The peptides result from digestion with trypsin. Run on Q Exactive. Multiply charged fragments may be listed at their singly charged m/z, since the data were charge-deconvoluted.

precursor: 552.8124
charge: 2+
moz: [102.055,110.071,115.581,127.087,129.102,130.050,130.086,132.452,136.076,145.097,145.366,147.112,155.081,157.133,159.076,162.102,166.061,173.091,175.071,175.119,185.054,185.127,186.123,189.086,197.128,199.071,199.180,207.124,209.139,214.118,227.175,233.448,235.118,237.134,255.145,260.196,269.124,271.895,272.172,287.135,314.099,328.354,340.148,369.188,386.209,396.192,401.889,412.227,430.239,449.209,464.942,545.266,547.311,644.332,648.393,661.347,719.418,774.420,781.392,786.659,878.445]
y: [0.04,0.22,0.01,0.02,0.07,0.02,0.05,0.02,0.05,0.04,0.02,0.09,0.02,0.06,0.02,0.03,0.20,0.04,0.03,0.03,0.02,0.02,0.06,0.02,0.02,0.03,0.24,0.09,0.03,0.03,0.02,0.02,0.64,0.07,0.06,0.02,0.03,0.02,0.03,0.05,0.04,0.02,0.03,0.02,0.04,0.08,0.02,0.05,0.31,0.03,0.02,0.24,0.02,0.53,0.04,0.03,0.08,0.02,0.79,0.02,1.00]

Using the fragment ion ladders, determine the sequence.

From precursor m/z 552.8124 and charge 2+, the neutral mass comes to 1103.610 Da.

Beginning at water plus a proton (19.018), read the y ions from the C-terminus:
y1 175.119: +156.101 = R
y2 272.172: +97.053 = P
y4 430.239: +158.067 = a gap that could be A + S, or G + T
y5 545.266: +115.027 = D
y6 644.332: +99.066 = V
y7 781.392: +137.060 = H
y8 878.445: +97.053 = P
Step from the final y ion to the whole peptide (MH+): 226.17 = maybe L/I + L/I

These steps get as far as <gap 226.17>PHVD<gap 158.067>PR, leaving the gaps open.

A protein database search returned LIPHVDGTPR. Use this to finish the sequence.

Gap 226.17 -> LI (226.168)
Gap 158.067 -> GT (158.069)
The peptide's calculated mass is 1103.609 Da.

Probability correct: 99%
Fragment assignments: 110.07 Imm-H; 159.08 int(GT); 175.12 y1; 199.18 a2; 207.12 int(PH-CO); 209.14 int(HV-CO); 227.18 b2; 235.12 int(PH); 237.13 int(HV); 255.15 y2-NH3; 272.17 y2; 412.23 y4-H2O; 430.24 y4; 545.27 y5; 644.33 y6; 781.39 y7; 878.45 y8